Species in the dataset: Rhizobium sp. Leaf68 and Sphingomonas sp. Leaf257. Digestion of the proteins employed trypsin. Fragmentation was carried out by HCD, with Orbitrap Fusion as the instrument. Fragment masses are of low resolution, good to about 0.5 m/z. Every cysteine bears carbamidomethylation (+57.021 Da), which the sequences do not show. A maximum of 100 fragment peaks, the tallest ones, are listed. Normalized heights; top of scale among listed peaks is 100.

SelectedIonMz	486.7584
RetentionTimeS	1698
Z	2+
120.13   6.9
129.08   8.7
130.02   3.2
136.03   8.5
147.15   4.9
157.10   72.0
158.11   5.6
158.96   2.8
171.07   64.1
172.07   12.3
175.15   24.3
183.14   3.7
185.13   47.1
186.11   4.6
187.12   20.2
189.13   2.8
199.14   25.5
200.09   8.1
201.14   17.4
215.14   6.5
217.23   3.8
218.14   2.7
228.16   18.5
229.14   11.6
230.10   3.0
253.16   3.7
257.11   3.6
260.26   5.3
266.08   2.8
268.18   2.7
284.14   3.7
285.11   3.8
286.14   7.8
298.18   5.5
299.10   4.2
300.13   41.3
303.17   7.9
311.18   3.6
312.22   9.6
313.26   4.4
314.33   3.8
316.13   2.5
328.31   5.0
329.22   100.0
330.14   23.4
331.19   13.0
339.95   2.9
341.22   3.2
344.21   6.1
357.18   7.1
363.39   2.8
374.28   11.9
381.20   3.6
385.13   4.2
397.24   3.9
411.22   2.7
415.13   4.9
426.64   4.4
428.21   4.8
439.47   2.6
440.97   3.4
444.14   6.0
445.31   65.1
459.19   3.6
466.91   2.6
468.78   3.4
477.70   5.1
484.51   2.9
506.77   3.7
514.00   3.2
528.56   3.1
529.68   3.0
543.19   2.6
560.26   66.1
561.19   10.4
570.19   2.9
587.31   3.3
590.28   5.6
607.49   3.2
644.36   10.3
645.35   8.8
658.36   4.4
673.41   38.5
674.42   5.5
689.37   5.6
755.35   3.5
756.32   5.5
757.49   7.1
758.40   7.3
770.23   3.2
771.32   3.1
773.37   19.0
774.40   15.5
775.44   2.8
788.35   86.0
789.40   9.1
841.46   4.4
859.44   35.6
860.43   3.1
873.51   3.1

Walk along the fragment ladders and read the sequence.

Taking the precursor at m/z 486.7584 with its charge of 2+, we get a neutral mass of 971.502 Da.

y ladder, starting at 19.018 for water plus a proton, read from the C-terminus:
y1 175.15: +156.13 = R
y2 303.17: +128.02 = K/Q
y3 374.28: +71.11 = A
y4 445.31: +71.03 = A
y5 560.26: +114.95 = D
y6 673.41: +113.15 = L/I
y7 788.35: +114.94 = D
y8 859.44: +71.09 = A
From: last y ion; to: whole peptide (MH+); difference: 113.07 = L/I

b ladder, read from the N-terminal end, beginning with a proton (1.007):
b2 185.13: +184.12 = perhaps A + L/I, or P + S (order unknown)
b3 300.13: +115.00 = D

The matched peptide reads LADLDAAQR and has a calculated mass of 971.504 Da. The ladders do not distinguish L from I or K from Q.

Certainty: 99%
Ion assignments:
- 175.15: y1
- 303.17: y2
- 374.28: y3
- 445.31: y4
- 560.26: y5
- 673.41: y6
- 788.35: y7
- 859.44: y8
- 185.13: b2
- 300.13: b3
- 286.14: y2-NH3
- 357.18: y3-NH3
- 428.21: y4-NH3
- 841.46: y8-H2O
- 157.10: a2
- 561.19: y5 isotope
- 674.42: y6 isotope
- 789.40: y7 isotope
- 860.43: y8 isotope